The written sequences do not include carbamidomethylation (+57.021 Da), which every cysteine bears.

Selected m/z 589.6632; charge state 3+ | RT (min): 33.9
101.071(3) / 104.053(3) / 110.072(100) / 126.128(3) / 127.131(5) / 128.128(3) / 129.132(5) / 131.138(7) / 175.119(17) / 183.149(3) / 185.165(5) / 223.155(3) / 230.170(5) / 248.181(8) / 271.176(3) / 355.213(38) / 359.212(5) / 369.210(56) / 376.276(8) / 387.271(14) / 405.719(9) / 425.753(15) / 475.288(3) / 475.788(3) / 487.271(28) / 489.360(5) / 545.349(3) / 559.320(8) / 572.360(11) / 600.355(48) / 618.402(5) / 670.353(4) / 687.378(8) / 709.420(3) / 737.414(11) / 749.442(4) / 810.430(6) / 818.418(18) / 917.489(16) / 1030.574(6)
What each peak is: 101.071 = imm(Q) | 104.053 = imm(M) | 110.072 = imm(H) | 175.119 = y1 | 271.176 = y2-NH3 | 387.271 = y3 | 559.320 = y5 | 670.353 = y6-NH3 | 687.378 = y6 | 818.418 = y7 | 917.489 = y8 | 1030.574 = y9
Sequence: TKEQLHLVMQGDVIR
Reliability: very likely, 90%
Chemical formula: C76H131N23O23S
Theoretical neutral mass: 1765.9509 Da
Share of listed intensity explained: 39%
Organism: Homo sapiens
Precursor neutral mass: 1765.968 Da
Residues the ladder does not order: T1-H6, G11-D12, V13-I14

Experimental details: Origin (species): Homo sapiens. Human lung cancer cell line U1810 was transfected with a miR-372-3p mimic (AAGUGC seed motif) or a control siRNA, in biological triplicate. Proteome changes were measured by TMT-10plex labelling with HiRIEF fractionation to find targets of AAGUGC-microRNAs. Experimental condition: strain: U1810; material: lung cancer cell line cells; time: 32 h after transfection; method: TMT-10plex, HiRIEF, Q Exactive. The data were collected using HCD fragmentation.